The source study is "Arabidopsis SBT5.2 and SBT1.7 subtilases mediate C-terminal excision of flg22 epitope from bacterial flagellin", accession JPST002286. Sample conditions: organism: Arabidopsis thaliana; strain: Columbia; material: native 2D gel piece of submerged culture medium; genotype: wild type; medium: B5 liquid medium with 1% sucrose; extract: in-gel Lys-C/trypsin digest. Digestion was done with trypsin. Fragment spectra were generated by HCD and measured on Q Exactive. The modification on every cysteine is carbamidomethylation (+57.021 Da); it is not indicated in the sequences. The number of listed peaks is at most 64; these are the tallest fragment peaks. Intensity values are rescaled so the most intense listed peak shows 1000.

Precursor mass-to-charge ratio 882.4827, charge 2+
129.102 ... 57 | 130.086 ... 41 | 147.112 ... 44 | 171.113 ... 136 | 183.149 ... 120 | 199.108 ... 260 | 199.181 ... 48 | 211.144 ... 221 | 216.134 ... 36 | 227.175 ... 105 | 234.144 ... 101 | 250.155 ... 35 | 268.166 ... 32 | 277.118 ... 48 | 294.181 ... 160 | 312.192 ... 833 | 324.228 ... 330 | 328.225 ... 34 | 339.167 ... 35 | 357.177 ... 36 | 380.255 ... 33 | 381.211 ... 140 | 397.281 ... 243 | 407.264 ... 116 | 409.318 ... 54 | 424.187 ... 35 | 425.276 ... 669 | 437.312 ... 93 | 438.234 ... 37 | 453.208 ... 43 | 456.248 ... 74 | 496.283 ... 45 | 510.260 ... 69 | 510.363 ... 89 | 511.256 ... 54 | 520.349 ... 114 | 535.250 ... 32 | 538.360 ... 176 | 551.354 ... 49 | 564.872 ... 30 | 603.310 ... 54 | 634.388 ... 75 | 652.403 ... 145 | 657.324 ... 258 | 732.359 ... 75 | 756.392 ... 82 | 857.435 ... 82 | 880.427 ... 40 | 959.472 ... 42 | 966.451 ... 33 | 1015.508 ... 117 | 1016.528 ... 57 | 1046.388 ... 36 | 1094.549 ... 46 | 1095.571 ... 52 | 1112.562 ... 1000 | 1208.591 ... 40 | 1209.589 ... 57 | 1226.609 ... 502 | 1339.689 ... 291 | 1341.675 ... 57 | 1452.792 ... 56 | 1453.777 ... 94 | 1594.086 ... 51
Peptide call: TPLLINPGTTVFEFSK
Certainty: 99%
Bonds covered: 13 of 15 | Measured neutral mass: 1762.951 Da | Residues the ladder does not order: T1-P2, G8-T9
Labelled peaks:
y1-H2O: 129.102
y1-NH3: 130.086
y1: 147.112
a2: 171.113
int. PL-CO: 183.149
b2: 199.108
int. LL-CO: 199.181
int. PL: 211.144
y2-H2O: 216.134
int. LL: 227.175
y2: 234.144
int. FE: 277.118
b3-H2O: 294.181
b3: 312.192
int. PLL: 324.228
int. PGTT: 357.177
y3: 381.211
a4: 397.281
b4-H2O: 407.264
int. FEF: 424.187
b4: 425.276
int. PLLI: 437.312
int. PGTTV: 456.248
y4: 510.260
a5: 510.363
b5-H2O: 520.349
b5: 538.360
int. PLLIN: 551.354
int. PGTTVF: 603.310
b6-H2O: 634.388
b6: 652.403
y5: 657.324
y6: 756.392
y7: 857.435
y9: 1015.508
y10-H2O: 1094.549
y10: 1112.562
y11-H2O: 1208.591
y11-H2O isotope: 1209.589
y11: 1226.609
y12: 1339.689